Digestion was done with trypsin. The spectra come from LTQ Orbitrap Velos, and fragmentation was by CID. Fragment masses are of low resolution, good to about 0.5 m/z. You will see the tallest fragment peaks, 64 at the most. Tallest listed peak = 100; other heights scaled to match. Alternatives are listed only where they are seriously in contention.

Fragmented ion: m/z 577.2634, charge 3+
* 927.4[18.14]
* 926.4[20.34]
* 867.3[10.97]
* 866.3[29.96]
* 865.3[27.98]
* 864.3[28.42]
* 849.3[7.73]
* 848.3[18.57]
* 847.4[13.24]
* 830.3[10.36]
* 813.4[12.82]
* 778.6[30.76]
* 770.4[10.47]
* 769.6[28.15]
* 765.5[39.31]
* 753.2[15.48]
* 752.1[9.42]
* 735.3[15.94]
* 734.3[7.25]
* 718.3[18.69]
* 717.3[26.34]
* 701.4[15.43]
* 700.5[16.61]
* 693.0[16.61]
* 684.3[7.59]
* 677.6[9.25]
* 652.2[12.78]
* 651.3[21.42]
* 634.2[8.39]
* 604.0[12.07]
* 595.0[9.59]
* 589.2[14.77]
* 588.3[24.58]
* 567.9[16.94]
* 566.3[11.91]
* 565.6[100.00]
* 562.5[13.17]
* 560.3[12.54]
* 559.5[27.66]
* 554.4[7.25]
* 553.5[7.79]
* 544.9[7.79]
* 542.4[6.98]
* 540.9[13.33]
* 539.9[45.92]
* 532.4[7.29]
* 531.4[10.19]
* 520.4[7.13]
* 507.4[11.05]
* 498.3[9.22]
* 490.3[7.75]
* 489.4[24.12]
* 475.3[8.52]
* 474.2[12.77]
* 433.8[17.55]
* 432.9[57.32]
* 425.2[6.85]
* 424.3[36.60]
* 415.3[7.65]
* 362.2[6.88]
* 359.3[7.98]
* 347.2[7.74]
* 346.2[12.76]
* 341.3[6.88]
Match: SSN(deam)SFQTLFENQNGR
Confidence: 70%
Alternative assignments: SSNSFQ(deam)TLFENQNGR, 25%
These differ only in where the modification sits.
Measured neutral mass: 1728.768 Da
Peak annotations (best match): 346.2 [y3], 359.3 [y6²⁺], 432.9 [y7²⁺], 474.2 [y4], 489.4 [y8²⁺], 498.3 [b9-H2O²⁺], 507.4 [b9²⁺], 539.9 [y9²⁺], 588.3 [y5], 604.0 [y10²⁺], 634.2 [b6-H2O], 677.6 [y11²⁺], 693.0 [b12²⁺], 717.3 [y6], 753.2 [b7], 778.6 [y13²⁺ or b14²⁺], 848.3 [b8-H2O], 864.3 [y7], 866.3 [b8], 867.3 [b8 isotope]